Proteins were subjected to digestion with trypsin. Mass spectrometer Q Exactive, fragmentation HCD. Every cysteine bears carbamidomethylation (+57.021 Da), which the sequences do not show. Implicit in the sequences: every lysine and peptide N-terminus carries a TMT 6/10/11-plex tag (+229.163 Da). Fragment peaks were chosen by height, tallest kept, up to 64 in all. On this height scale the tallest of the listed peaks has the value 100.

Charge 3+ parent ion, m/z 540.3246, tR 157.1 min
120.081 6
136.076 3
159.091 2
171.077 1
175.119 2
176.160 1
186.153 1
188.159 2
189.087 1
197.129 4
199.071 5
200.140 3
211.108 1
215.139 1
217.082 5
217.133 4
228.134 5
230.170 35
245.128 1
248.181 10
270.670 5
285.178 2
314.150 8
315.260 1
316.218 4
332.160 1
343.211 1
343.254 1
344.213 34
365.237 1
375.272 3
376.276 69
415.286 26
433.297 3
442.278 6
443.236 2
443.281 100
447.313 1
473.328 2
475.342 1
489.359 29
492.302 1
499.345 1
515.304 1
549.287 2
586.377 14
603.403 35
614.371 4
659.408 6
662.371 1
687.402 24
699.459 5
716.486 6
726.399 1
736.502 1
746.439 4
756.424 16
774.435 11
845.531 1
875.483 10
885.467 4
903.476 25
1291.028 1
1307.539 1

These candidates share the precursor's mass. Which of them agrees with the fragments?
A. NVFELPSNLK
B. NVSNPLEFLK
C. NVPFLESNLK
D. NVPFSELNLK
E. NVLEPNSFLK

D fits best.

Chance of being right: 0.99
Ion assignments: b2 at 443.281 | y1 at 376.276 | whole tag at 230.170 | y3 at 603.403 | b1 at 344.213 | y2 at 489.359 | a2 at 415.286 | b6 at 903.476 | b4 at 687.402 | b5-H2O at 756.424 | y3-NH3 at 586.377 | b5 at 774.435 | a6 at 875.483 | int. PFS-H2O at 314.150 | y4 at 716.486 | a4 at 659.408 | Imm-F at 120.081 | int. SE at 217.082 | int. SE-H2O at 199.071 | y4-NH3 at 699.459 | int. LN at 228.134 | a1 at 316.218 | b6-H2O at 885.467 | int. VP at 197.129 | int. PF-CO at 217.133 | a5 at 746.439 | int. LN-CO at 200.140 | int. SE-CO at 189.087 | int. PF at 245.128 | int. PFS at 332.160 | y5 at 845.531